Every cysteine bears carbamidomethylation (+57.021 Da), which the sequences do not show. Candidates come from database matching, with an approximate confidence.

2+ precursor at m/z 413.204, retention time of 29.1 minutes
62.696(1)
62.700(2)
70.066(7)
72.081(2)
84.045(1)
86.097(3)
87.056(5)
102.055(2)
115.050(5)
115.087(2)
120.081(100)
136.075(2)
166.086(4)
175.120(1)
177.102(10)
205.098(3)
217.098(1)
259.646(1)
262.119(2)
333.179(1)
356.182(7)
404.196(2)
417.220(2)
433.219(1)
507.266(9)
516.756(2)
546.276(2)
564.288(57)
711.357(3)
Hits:
- NFGM(+15.99)GKR (0.90)
Modified residues: oxidation on M4
Formula: C34H56N12O10S
Calculated mass: 824.3963 Da
Share of listed intensity explained: 83%
Backbone bonds with an ion: 4 of 6
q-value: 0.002
Measured neutral mass: 824.393 Da
Identified fragments:
- 87.06: a1
- 120.08: imm F
- 175.12: y1
- 177.10: internal FG-CO
- 205.10: internal FG
- 262.12: b2
- 356.18: y6++
- 404.20: precursor-H2O++
- 507.27: y4
- 564.29: y5
- 711.36: y6

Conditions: The sample analysed here came from Homo sapiens. The peptides come from proteins digested with trypsin. The spectra were recorded with HCD fragmentation.